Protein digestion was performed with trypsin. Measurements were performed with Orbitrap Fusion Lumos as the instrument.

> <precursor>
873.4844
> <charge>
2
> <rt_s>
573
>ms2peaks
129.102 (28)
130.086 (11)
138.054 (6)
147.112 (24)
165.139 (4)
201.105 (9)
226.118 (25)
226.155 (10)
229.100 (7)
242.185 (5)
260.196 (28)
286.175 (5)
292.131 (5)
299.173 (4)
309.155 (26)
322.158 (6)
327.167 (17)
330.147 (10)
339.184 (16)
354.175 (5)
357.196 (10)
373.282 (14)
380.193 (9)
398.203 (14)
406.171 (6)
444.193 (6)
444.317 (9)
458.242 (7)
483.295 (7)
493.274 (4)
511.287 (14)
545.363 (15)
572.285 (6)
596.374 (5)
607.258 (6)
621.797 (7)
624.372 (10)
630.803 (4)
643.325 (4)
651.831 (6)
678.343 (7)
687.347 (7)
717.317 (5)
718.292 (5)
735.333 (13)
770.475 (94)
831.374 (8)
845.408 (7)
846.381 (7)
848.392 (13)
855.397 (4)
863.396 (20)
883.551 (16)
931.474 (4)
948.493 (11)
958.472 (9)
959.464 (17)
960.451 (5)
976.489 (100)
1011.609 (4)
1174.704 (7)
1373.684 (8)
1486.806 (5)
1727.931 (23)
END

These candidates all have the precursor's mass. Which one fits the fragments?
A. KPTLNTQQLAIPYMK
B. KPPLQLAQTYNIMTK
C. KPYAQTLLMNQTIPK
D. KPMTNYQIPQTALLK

Candidate D.

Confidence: 99%
Peaks accounted for:
y1	147.112
y2	260.196
y3	373.282
y4	444.317
y5	545.363
y7	770.475
y8	883.551
y9	1011.609
b2	226.155
b3	357.196
b4	458.242
b5	572.285
b8	976.489
b11 2+	651.831
b12	1373.684
b12 2+	687.347
y1-H2O	129.102
y1-NH3	130.086
y2-H2O	242.185
b3-H2O	339.184
b7-NH3	846.381
b8-H2O	958.472
b8-NH3	959.464
b12-H2O 2+	678.343
a8	948.493
internal PM-CO	201.105
internal PQ	226.118
internal PM	229.100
internal TAL	286.175
internal YQ	292.131
internal PQT-H2O	309.155
internal PQT	327.167
internal PMT	330.147
internal PQTA	398.203
internal NYQ	406.171
internal PMTN	444.193
internal PQTAL	511.287
internal PQTALL	624.372